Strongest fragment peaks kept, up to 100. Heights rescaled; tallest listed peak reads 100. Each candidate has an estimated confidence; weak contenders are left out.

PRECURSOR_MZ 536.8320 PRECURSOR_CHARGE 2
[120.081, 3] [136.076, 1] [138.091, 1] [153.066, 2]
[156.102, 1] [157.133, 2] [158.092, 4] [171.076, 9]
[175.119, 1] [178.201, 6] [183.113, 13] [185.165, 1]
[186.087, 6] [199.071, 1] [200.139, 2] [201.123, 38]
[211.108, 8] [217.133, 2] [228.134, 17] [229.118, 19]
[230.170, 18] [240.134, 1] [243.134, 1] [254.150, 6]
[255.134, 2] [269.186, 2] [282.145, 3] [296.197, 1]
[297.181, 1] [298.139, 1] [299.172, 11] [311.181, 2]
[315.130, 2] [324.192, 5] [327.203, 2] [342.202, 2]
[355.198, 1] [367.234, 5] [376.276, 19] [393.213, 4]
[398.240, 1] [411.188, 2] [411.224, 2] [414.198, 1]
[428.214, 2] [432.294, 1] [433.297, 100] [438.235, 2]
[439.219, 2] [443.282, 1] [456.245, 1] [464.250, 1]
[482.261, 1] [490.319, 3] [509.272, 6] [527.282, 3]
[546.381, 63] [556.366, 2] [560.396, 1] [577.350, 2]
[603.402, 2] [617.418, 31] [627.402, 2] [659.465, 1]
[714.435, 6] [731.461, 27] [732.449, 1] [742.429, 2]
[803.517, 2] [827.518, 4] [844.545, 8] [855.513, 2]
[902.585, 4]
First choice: EVLNALGK(tmt)
Match confidence: 0.99
Mods: a TMT 6/10/11-plex tag on K8
Molecular formula: C45[13C]4H86N11[15N]O14
Calculated monoisotopic mass: 1071.6491 Da
Intensity explained: 79%
Bond coverage: 6 of 7
Protein match: Amine oxidase [flavin-containing] A (Maoa, Q64133)
Position in protein: 458-465
Measured neutral mass: 1071.649 Da
Stretches of unproven order: E1-V2
Peaks accounted for:
mz,ion
376.276,y1
433.297,y2
546.381,y3
617.418,y4
731.461,y5
844.545,y6
229.118,b2
342.202,b3
456.245,b4
527.282,b5
714.435,y5-NH3
827.518,y6-NH3
211.108,b2-H2O
324.192,b3-H2O
438.235,b4-H2O
439.219,b4-NH3
509.272,b5-H2O
201.123,a2
158.092,int. NA-CO
186.087,int. NA
200.139,int. LN-CO
228.134,int. LN
299.172,int. LNA
327.203,int. VLN
398.240,int. VLNA
230.170,cleaved tag

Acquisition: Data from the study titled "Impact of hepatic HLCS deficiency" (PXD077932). Sample origin: Mus musculus. Sample details: run type: fraction series; material: liver; genotype: Hlcs floxed; time: 24 h fasted; tmt mix: eGFP-injected control and iCre-injected Hlcs liver knockout; fraction: 14. Proteolysis: trypsin. Setup: Orbitrap Fusion Lumos, HCD.